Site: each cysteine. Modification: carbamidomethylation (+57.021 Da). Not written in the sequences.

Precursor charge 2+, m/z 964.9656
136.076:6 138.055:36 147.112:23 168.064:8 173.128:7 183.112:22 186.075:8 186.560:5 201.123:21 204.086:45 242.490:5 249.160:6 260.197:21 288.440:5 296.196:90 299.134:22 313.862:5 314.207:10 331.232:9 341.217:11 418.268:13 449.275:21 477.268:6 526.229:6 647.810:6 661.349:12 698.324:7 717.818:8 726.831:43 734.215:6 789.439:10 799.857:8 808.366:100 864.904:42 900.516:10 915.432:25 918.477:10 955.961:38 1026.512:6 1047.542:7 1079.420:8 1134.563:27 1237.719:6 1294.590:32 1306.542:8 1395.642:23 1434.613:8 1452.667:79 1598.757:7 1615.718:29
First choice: VTLYGTCSEEKNESALK
Match confidence: very high, 99%
Mods: only the fixed ones
Error: -1.6 ppm
Intensity explained: 77%
Protein: Enoyl reductase (ER) domain-containing protein (TRIADDRAFT_38130, B3S5J1)
Neutral mass: 1927.917 Da
Residues the ladder does not order: N12-E13
Assigned peaks: 136.076 = immonium Y, 147.112 = y1, 173.128 = a2, 183.112 = b2-H2O, 201.123 = b2, 260.197 = y2, 296.196 = b3-H2O, 314.207 = b3, 331.232 = y3, 418.268 = y4, 449.275 = a4, 477.268 = b4, 647.810 = y11++, 661.349 = y6, 698.324 = y12++, 717.818 = y13-H2O++, 726.831 = y13++, 789.439 = y7, 799.857 = b14++, 808.366 = y14++, 864.904 = y15++, 915.432 = y16++, 918.477 = y8, 955.961 = p-H2O++, 1047.542 = y9, 1134.563 = y10, 1294.590 = y11, 1395.642 = y12, 1452.667 = y13, 1615.718 = y14

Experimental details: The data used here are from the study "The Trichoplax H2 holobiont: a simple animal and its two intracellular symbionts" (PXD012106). The analysed material came from Trichoplax sp. H2. Sample details: material: whole animals. The enzyme used for digestion was trypsin. Tandem mass spectra were obtained on Q Exactive by means of HCD fragmentation.